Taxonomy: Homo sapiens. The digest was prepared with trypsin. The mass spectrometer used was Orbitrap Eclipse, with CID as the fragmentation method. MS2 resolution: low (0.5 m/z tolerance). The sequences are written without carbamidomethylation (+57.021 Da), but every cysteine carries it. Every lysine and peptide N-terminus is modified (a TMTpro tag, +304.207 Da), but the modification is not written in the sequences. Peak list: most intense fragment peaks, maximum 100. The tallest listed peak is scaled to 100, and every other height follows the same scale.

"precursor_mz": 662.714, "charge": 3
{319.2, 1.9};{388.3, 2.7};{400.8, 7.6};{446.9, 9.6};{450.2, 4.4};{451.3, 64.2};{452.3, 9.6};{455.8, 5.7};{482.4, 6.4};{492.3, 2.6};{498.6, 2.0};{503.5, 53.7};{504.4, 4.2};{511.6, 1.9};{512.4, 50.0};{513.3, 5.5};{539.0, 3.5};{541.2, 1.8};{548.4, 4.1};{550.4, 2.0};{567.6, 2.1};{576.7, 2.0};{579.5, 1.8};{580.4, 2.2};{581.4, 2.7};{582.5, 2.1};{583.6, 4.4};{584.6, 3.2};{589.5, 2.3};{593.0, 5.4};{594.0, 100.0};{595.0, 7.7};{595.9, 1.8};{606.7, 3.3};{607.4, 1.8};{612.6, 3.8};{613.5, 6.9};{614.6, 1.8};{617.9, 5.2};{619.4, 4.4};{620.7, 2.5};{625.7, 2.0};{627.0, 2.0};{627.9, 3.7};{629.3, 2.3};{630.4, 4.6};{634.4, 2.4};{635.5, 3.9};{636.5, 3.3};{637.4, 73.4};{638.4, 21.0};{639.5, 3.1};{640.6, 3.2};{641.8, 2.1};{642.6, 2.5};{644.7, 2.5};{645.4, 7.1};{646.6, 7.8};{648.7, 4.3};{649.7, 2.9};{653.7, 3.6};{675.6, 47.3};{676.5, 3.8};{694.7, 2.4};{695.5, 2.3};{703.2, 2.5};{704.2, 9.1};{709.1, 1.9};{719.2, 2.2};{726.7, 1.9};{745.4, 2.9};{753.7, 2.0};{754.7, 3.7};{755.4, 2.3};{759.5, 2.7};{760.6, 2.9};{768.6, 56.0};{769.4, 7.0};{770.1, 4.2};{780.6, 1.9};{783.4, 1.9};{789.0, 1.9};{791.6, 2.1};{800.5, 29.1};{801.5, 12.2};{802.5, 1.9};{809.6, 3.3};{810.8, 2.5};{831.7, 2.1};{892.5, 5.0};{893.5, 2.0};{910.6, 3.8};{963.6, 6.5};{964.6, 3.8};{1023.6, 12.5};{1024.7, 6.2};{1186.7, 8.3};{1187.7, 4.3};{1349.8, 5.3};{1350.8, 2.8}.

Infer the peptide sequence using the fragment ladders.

Precursor: m/z 662.714; charge: 3+; neutral mass: 1985.120 Da.

y fragments, read from the C-terminus, starting with one water and one proton (19.018):
y1 451.3: +432.3 = K(+304.21)
y2 637.4: +186.1 = W
y3 800.5: +163.1 = Y
y4 963.6: +163.1 = Y
Intact peptide (MH+) less the final y ion: 1022.5 = a gap, left open

b ions read from the N-terminal end; the starting point is a proton (1.007):
b ion 646.6: +645.6 = a gap, left open
b ion 809.6: +163.0 = Y
b ion 910.6: +101.0 = T
b ion 1023.6: +113.0 = L/I
b ion 1186.7: +163.1 = Y
b ion 1349.8: +163.1 = Y
Beyond the last b ion, up to the whole peptide (MH+, less water): 618.3 = a mass that would fit K(+304.21) + W

Sequence with mass gaps: <645.6>YTLYYWK. Leu and Ile weigh the same, so both are written L.

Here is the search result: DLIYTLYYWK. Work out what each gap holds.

(tmtpro)-DLI weighs 645.402, for the gap of 645.6.
Its calculated mass is 1985.116 Da, and the precursor gives 1985.120.

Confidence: very high, 99%
Peak assignments:
b5-H2O²⁺	446.9
y1	451.3
y1 13C	452.3
b5²⁺	455.8
b6-H2O²⁺	503.5
b6²⁺	512.4
y5²⁺	539.0
y6²⁺	589.5
b7²⁺	594.0
y2-H2O	619.4
y2	637.4
y2 13C	638.4
b3	646.6
b8²⁺	675.6
b9²⁺	768.6
y3	800.5
y3 13C	801.5
b4	809.6
b5-H2O	892.5
b5-H2O 13C	893.5
b5	910.6
y4	963.6
y4 13C	964.6
b6	1023.6
b6 13C	1024.7
b7	1186.7
b7 13C	1187.7
b8	1349.8
b8 13C	1350.8